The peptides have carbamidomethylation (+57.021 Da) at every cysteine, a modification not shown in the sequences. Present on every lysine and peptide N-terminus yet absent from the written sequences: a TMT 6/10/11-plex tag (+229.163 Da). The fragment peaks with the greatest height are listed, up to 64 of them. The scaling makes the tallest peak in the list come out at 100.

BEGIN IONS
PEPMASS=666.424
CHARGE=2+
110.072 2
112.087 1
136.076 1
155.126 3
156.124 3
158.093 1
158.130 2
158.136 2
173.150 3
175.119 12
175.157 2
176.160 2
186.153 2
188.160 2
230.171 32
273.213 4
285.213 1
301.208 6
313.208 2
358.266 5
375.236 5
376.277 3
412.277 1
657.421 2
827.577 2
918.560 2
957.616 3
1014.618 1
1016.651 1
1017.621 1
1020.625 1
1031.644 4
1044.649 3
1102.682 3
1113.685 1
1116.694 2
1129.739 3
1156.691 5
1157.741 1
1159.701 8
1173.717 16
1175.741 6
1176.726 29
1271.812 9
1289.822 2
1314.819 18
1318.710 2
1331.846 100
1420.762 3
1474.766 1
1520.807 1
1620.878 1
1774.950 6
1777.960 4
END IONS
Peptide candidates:
- ALGKESLR (prob. 90%)
Monoisotopic mass: 1330.8338 Da
Intensity explained: 54%
Bond coverage: 5 of 7
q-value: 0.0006
Protein: Galactokinase (GALK1, P51570)
Location: 249-256
Residues whose order the peaks leave open: G3-E5
Fragment matches: 1331.846 = parent; 230.171 = cleaved tag; 175.119 = y1; 301.208 = b1; 375.236 = y3; 273.213 = a1; 1031.644 = y7; 957.616 = b5; 1044.649 = b6; 1129.739 = a7; 918.560 = y6; 657.421 = parent-H2O 2+; 112.087 = imm. R-NH3; 1157.741 = b7; 1016.651 = a6; 1014.618 = y7-NH3; 158.093 = y1-NH3

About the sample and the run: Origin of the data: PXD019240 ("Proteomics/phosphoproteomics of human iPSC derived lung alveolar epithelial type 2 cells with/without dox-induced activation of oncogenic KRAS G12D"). The material is from Homo sapiens. Sample details: strain: iPSC line with NKX2-1 GFP and SFTPC tdTomato reporters; material: iPSC-derived alveolar epithelial type 2 cells; genotype: doxycycline-inducible KRAS G12D in AAVS1; extract: whole proteome; tmt mix: doxycycline vs vehicle. Protease: trypsin. Mass spectrometer: Q Exactive HF-X. Peaks come from MaxQuant's processed lists, in which most multiply charged fragments are given as 1+.